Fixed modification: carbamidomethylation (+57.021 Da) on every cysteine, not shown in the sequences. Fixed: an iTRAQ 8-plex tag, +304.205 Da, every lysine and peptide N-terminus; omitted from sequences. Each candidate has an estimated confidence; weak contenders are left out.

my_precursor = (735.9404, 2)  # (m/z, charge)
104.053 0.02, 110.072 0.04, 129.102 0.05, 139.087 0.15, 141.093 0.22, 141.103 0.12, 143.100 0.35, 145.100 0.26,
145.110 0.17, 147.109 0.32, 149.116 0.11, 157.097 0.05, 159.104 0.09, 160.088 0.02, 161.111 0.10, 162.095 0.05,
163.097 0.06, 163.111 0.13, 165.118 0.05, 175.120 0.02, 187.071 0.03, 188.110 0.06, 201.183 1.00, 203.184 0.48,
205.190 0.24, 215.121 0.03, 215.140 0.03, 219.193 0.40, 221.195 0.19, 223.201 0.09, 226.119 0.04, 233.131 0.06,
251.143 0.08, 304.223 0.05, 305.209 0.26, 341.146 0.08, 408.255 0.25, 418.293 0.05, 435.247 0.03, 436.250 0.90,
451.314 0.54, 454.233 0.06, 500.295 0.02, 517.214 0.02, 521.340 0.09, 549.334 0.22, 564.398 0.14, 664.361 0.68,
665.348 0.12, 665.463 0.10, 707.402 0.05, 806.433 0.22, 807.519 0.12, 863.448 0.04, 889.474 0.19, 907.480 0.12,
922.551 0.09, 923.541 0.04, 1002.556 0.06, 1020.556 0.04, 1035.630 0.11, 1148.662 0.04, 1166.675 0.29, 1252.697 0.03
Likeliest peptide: MIDAATLK
Confidence in the match: 99%
Monoisotopic mass: 1469.8737 Da
Error: -5.1 ppm
Precursor neutral mass: 1469.866 Da
Termini: one end was not made by the enzyme
Assignments:
104.053 0.02 imm M, 110.072 0.04 ?, 129.102 0.05 ?, 139.087 0.15 ?, 141.093 0.22 ?, 141.103 0.12 ?, 143.100 0.35 ?, 145.100 0.26 ?,
145.110 0.17 ?, 147.109 0.32 ?, 149.116 0.11 ?, 157.097 0.05 ?, 159.104 0.09 ?, 160.088 0.02 ?, 161.111 0.10 ?, 162.095 0.05 ?,
163.097 0.06 ?, 163.111 0.13 ?, 165.118 0.05 ?, 175.120 0.02 ?, 187.071 0.03 ?, 188.110 0.06 ?, 201.183 1.00 ?, 203.184 0.48 ?,
205.190 0.24 ?, 215.121 0.03 ?, 215.140 0.03 ?, 219.193 0.40 ?, 221.195 0.19 ?, 223.201 0.09 ?, 226.119 0.04 ?, 233.131 0.06 ?,
251.143 0.08 ?, 304.223 0.05 ?, 305.209 0.26 tag ion, 341.146 0.08 ?, 408.255 0.25 a1, 418.293 0.05 ?, 435.247 0.03 ?, 436.250 0.90 b1,
451.314 0.54 y1, 454.233 0.06 ?, 500.295 0.02 ?, 517.214 0.02 ?, 521.340 0.09 a2, 549.334 0.22 b2, 564.398 0.14 y2, 664.361 0.68 b3,
665.348 0.12 ?, 665.463 0.10 ?, 707.402 0.05 ?, 806.433 0.22 b5, 807.519 0.12 y5, 863.448 0.04 ?, 889.474 0.19 b6-18, 907.480 0.12 b6,
922.551 0.09 y6, 923.541 0.04 ?, 1002.556 0.06 b7-18, 1020.556 0.04 b7, 1035.630 0.11 y7, 1148.662 0.04 ?, 1166.675 0.29 ?, 1252.697 0.03 ?

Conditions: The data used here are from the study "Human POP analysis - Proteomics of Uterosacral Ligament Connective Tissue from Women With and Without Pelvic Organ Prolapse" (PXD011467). The material is from Homo sapiens. Sample conditions: material: uterosacral ligament connective tissue. Enzyme used for proteolysis: trypsin. Instrument | Q Exactive.